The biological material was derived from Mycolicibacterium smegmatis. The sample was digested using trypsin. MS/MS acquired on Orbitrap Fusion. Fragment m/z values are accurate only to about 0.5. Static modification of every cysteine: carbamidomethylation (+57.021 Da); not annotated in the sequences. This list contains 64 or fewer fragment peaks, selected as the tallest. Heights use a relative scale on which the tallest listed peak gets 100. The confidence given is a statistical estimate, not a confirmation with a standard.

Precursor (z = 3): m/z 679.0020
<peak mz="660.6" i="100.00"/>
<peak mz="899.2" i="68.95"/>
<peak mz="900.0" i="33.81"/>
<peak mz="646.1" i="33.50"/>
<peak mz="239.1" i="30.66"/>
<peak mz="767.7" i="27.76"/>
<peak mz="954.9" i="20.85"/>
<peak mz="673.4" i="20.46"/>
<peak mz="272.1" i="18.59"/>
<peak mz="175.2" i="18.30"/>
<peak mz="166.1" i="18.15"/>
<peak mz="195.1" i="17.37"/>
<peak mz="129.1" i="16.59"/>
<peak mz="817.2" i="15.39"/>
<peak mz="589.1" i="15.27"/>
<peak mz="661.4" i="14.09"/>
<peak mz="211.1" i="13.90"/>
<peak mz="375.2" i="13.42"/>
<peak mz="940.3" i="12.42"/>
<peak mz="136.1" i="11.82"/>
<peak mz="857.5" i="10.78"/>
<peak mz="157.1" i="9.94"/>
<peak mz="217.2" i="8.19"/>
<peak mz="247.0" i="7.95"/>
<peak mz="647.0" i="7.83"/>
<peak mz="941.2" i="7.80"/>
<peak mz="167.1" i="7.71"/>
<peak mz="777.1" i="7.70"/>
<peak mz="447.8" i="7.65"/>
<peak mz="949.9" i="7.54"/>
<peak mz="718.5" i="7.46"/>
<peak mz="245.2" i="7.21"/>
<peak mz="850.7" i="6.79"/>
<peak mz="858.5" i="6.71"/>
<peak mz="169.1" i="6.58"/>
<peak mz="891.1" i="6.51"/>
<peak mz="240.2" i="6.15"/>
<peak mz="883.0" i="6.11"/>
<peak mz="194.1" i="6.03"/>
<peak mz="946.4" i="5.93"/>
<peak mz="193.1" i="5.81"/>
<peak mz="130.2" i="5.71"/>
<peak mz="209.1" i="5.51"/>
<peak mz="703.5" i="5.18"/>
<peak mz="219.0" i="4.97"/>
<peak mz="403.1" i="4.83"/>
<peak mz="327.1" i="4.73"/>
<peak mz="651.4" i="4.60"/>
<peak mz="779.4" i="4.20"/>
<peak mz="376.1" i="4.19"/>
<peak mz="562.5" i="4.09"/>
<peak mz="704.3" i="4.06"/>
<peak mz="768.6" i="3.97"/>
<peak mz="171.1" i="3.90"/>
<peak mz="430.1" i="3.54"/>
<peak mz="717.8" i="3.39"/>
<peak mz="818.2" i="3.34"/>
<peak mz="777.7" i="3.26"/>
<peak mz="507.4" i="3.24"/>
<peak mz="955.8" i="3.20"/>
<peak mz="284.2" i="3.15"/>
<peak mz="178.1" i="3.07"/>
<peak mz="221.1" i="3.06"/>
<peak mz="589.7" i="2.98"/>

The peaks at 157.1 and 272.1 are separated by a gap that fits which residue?
The gap equals 115.0 and corresponds to aspartate (D), which has a residue mass of 115.0.

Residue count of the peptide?
Length: 19 residues.

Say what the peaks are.
- y1, 175.2
- y3, 375.2
- y12^2, 660.6
- y13^2, 717.8
- y14^2, 767.7
- y15^2, 817.2
- y17^2, 940.3
- b2, 157.1
- b3, 272.1
- b4, 403.1
- a2, 129.1
- p-H2O^3, 673.4
- y3 iso1, 376.1

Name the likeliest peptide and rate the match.
GVDMVVDPVGGDRFTDSLR (confident)

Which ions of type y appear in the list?
y1, y3, y12, y13, y14, y15 and y17.